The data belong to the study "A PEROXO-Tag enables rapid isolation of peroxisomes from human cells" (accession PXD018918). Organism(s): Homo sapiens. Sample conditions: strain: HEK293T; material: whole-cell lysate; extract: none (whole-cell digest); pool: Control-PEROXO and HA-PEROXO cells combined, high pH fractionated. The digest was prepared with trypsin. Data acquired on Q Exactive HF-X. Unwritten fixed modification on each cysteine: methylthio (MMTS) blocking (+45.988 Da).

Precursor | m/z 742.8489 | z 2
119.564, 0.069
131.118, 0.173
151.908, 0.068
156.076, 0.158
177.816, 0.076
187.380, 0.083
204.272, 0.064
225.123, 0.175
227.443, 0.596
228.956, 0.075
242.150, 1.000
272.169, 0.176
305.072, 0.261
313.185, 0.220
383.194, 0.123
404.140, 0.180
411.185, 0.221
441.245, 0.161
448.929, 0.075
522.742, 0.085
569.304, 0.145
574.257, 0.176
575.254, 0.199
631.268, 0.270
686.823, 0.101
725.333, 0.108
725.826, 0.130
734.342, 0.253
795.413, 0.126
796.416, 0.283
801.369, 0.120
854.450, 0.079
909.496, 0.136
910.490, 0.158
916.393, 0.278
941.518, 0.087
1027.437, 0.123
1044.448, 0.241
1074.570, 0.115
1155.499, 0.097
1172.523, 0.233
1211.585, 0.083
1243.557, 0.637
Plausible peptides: {"LQAQQDAVNIVCH": 0.90}
Modifications: only the fixed ones
Molecular formula: C61H101N19O20S2
Monoisotopic mass: 1483.6912 Da
Mass error: -5.3 ppm
Matched intensity: 57%
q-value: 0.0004
Precursor neutral mass: 1483.683 Da
Peptide ends: one end was not made by the enzyme
Stretches of unproven order: L1-Q2, A7-V8, N9-I10
Annotation: y1 = 156.08, b2-NH3 = 225.12, b2 = 242.15, y2 = 305.07, b3 = 313.19, y3 = 404.14, b4 = 441.25, y9(2+) = 522.74, b5 = 569.30, y5 = 631.27, p-NH3(2+) = 734.34, y7 = 801.37, b8 = 854.45, y8 = 916.39, y9-NH3 = 1027.44, y9 = 1044.45, y10-NH3 = 1155.50, y10 = 1172.52, y11 = 1243.56